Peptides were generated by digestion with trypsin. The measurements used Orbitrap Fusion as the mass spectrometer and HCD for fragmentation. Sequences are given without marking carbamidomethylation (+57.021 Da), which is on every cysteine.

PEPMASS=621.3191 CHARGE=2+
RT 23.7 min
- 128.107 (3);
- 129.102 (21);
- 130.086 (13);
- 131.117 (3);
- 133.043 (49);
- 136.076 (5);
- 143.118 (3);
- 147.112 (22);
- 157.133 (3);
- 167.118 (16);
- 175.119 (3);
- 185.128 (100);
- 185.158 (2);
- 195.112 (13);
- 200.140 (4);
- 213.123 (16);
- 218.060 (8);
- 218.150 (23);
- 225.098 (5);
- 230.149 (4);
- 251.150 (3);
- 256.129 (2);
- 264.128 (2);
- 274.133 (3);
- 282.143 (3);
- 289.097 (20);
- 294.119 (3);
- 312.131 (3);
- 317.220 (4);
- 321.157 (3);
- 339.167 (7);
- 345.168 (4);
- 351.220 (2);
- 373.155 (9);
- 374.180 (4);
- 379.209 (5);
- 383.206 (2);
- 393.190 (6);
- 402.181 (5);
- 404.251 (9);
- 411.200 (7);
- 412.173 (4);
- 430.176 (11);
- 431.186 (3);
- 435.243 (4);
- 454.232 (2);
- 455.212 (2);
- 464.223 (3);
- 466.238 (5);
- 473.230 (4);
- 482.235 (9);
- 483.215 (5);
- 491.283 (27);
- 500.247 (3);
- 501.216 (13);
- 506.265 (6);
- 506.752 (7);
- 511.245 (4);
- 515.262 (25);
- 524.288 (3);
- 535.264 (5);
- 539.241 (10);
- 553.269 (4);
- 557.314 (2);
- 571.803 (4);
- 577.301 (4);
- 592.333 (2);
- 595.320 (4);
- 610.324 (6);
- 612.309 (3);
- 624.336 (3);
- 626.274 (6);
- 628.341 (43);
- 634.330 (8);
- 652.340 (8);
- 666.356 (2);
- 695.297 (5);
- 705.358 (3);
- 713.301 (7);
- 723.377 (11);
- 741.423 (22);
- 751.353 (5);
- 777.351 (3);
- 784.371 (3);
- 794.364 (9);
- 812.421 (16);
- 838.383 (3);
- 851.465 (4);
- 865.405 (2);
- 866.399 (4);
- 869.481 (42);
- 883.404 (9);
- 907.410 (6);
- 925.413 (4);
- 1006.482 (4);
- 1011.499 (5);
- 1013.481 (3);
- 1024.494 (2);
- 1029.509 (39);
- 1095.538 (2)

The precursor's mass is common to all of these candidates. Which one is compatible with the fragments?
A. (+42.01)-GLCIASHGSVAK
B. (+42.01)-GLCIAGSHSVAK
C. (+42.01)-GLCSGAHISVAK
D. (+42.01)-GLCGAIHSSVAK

D, (+42.01)-GLCGAIHSSVAK. Matched b and y ions: 15 for A, 16 for B, 15 for C and 21 for D.

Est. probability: 85%
Peak annotations:
  185.13 a2
  133.04 immonium C(cam)
  628.34 y6
  869.48 y9
  1029.51 y10
  491.28 y5
  515.26 y10^2
  218.15 y2
  741.42 y7
  147.11 y1
  129.10 y1-H2O
  289.10 int CGA
  213.12 b2
  195.11 b2-H2O
  501.22 b5
  130.09 y1-NH3
  430.18 b4
  404.25 y4
  373.16 b3
  218.06 int CG
  411.20 int HSSV
  506.75 y10-NH3^2
  610.32 y6-H2O
  506.27 y10-H2O^2
  907.41 b9-H2O
  1011.50 y10-H2O
  402.18 a4
  225.10 int HS
  751.35 b7
  379.21 int GAIH
  1006.48 b10-H2O
  200.14 y2-H2O
  435.24 y9^2
  412.17 b4-H2O
  571.80 y11^2
  851.47 y9-H2O
  925.41 b9
  317.22 y3
  251.15 int IH
  838.38 b8
  312.13 int HSS
  294.12 int HSS-H2O
  612.31 prec-H2O^2
  1024.49 b10
  1095.54 b11